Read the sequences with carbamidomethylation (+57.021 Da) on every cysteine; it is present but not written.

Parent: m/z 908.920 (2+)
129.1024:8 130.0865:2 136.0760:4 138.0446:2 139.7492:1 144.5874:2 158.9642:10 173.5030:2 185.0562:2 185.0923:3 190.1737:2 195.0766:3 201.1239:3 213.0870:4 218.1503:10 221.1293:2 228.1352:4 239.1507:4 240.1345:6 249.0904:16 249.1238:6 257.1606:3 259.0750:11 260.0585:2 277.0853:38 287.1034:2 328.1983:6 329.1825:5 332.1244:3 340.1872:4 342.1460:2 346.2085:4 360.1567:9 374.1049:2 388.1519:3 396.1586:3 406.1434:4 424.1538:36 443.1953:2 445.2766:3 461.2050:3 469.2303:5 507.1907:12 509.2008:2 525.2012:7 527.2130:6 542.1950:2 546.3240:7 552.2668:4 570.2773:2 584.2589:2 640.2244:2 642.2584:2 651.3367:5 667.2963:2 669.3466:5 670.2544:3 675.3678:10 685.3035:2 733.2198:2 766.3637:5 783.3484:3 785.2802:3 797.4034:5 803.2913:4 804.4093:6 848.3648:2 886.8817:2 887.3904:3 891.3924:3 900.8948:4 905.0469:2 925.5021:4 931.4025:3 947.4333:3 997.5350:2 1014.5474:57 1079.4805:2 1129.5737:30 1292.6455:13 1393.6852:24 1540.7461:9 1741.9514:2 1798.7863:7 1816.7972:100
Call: M[Oxidation]EFTYDPLEETVQKA, probability 99%
Modified residues: oxidation on M1
Theoretical neutral mass: 1815.8237 Da
Intensity explained: 62%
Bond coverage: 11 of 14
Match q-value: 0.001
Organism: Nitrososphaera viennensis
Precursor neutral mass: 1815.825 Da
Termini: one end was not made by the enzyme
Stretches of unproven order: M1-E2, P7-L8, K14-A15
Explained peaks: 136.08 imm Y | 201.12 y2-NH3 | 213.09 b2-CH4SO | 218.15 y2 | 221.13 internal FT-CO | 228.14 internal VQ | 249.09 a2 | 249.12 internal FT | 257.16 internal QK | 259.08 b2-H2O | 277.09 b2 | 328.20 y3-H2O | 329.18 y3-NH3 | 340.19 internal PLE | 346.21 y3 | 360.16 b3-CH4SO | 396.16 a3 | 406.14 b3-H2O | 424.15 b3 | 445.28 y4 | 461.21 b4-CH4SO | 469.23 internal PLEE | 507.19 b4-H2O | 525.20 b4 | 527.21 internal FTYD | 546.32 y5 | 570.28 internal PLEET | 669.35 internal PLEETV | 670.25 b5-H2O | 675.37 y6 | 785.28 b6-H2O | 803.29 b6 | 804.41 y7 | 1014.55 y9 | 1129.57 y10 | 1292.65 y11 | 1393.69 y12 | 1540.75 y13

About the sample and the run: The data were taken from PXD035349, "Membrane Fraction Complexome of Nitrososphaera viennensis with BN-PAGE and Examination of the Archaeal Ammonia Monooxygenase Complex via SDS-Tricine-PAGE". Taxonomy: Nitrososphaera viennensis EN76. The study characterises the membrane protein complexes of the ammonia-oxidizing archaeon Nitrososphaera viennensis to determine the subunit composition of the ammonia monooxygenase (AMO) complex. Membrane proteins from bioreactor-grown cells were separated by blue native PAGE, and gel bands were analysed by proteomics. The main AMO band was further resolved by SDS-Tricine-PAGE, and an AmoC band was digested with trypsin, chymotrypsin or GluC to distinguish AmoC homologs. The sample: strain: EN76; material: membrane fraction; medium: freshwater medium with ammonium chloride and pyruvate; setting: continuous bioreactor culture; extract: n-dodecyl-beta-D-maltoside solubilised membrane proteins, gel bands. The digestion used trypsin. Note that the instrument was Q Exactive HF. Processing: isotope clusters collapsed and converted to charge 1; other peaks left as measured.